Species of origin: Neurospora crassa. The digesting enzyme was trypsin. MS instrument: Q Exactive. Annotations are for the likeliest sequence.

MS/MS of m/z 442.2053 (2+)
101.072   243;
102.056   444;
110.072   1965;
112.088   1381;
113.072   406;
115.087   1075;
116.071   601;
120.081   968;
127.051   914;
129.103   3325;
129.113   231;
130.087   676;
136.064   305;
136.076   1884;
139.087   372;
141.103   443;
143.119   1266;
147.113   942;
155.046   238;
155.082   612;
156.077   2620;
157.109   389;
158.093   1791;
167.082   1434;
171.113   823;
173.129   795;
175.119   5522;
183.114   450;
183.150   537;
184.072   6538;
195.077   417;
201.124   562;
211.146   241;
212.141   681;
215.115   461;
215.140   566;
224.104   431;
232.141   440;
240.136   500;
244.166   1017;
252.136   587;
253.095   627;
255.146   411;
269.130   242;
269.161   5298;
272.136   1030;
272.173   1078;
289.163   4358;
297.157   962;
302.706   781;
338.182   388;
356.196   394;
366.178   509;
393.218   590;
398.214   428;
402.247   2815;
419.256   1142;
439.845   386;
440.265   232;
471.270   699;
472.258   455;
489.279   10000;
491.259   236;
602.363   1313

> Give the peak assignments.
175.119 = y1, 232.141 = y2, 289.163 = y3, 402.247 = y4, 489.279 = y5, 602.363 = y6, 157.109 = y1-H2O, 158.093 = y1-NH3, 215.115 = y2-NH3, 272.136 = y3-NH3, 471.270 = y5-H2O, 127.051 = b2-H3PO4, 184.072 = b3-H3PO4, 297.157 = b4-H3PO4, 393.218 = parent-H3PO4++, 143.119 = internal-GL-CO, 171.113 = internal-GL, 173.129 = internal-LS-CO, 183.114 = internal-LS-H2O, 201.124 = internal-LS, 112.088 = Imm-R-NH3, 129.113 = Imm-R

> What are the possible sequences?
  GS[Phospho]GLSLGGR (99%)

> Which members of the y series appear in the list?
y1, y2, y3, y4, y5 and y6.

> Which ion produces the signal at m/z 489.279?
The annotation at m/z 489.279 is y5, which stands for the last 5 residues (SLGGR), charge 1+.

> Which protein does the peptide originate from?
Protein sip-5 (sip-5, Q7S6X4), residues 716 to 724.